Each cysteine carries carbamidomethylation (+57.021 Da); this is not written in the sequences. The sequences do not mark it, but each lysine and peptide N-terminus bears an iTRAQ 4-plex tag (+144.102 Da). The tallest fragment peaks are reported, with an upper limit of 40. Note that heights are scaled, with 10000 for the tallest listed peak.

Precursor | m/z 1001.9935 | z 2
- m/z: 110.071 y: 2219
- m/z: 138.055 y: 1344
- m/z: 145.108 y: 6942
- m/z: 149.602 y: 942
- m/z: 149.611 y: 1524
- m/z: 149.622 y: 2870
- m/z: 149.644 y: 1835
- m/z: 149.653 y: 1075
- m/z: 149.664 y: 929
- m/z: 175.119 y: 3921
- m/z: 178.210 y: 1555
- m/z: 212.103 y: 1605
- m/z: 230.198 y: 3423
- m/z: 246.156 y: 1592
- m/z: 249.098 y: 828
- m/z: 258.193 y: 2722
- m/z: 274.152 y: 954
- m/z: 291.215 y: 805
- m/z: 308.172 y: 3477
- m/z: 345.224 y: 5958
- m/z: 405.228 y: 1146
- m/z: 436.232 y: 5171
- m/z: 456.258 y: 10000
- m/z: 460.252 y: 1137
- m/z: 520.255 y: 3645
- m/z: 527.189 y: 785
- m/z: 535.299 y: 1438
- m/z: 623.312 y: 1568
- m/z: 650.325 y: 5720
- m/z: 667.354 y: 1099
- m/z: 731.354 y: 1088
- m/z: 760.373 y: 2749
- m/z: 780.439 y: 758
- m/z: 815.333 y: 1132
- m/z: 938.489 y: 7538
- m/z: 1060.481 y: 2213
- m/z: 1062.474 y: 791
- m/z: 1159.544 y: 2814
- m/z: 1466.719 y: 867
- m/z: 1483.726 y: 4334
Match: IM[+15.9949]DPNIVGNEHYDVAR
Certainty: confident, 99%
Modifications: oxidation on M2
Chemical formula: C83[13C]3H135N24[15N]O28S
Calculated mass: 2001.9700 Da
Error: +1.2 ppm
Cleavages seen: 12 of 15
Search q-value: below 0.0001
Neutral mass: 2001.972 Da
Matched peaks:
456.258	b3-CH4SO
145.108	whole tag
345.224	y3
1483.726	y13
175.119	y1
520.255	b3
230.198	a1
1159.544	y10
760.373	y6
258.193	b1
110.071	immonium H
1060.481	y9
212.103	internal-PN
246.156	y2
623.312	y5
405.228	b2
460.252	y4
667.354	b5-CH4SO
731.354	b5
780.439	b6-CH4SO

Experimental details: The biological source of the sample is Mus musculus. Experimental condition: material: sperm; itraq mix: Cmtm4 knockout and wild type. Protein cleavage by trypsin. What were the spectra measured on? Q Exactive.